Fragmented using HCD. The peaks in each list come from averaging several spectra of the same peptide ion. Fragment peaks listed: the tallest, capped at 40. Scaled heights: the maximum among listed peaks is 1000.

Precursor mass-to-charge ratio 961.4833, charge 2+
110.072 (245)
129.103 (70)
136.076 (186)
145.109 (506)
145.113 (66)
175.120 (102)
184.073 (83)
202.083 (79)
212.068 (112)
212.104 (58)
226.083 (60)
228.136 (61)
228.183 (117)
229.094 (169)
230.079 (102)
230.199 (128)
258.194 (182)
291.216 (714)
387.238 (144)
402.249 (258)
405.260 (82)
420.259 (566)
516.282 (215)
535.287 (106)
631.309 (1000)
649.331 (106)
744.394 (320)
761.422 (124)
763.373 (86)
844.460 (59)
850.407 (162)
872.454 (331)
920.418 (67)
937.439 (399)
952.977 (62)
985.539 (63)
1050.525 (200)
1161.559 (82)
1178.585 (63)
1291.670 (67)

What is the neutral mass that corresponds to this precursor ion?
1920.952 Da, found by subtracting 1.00728 from the m/z and multiplying the difference by 2.

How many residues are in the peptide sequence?
Number of residues: 14.

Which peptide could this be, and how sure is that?
(+144.10)-IEEDLQISSNNDEK(+144.10) (confident, 99%)

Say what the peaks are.
m/z 291.22: y1
m/z 420.26: y2
m/z 535.29: y3
m/z 649.33: y4
m/z 763.37: y5
m/z 850.41: y6
m/z 937.44: y7
m/z 1050.53: y8
m/z 1178.59: y9
m/z 1291.67: y10
m/z 258.19: b1
m/z 387.24: b2
m/z 516.28: b3
m/z 631.31: b4
m/z 744.39: b5
m/z 872.45: b6
m/z 985.54: b7
m/z 402.25: y2-18
m/z 920.42: y7-17
m/z 1161.56: y9-17
m/z 230.20: a1
m/z 844.46: a6
m/z 952.98: parent-17(2+)
m/z 184.07: internal SN-18
m/z 202.08: internal SN
m/z 229.09: internal NN
m/z 230.08: internal ND
m/z 145.11: intact tag

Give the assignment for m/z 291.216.
m/z 291.216 is identified as y1, representing the last residue (K), charge 1+.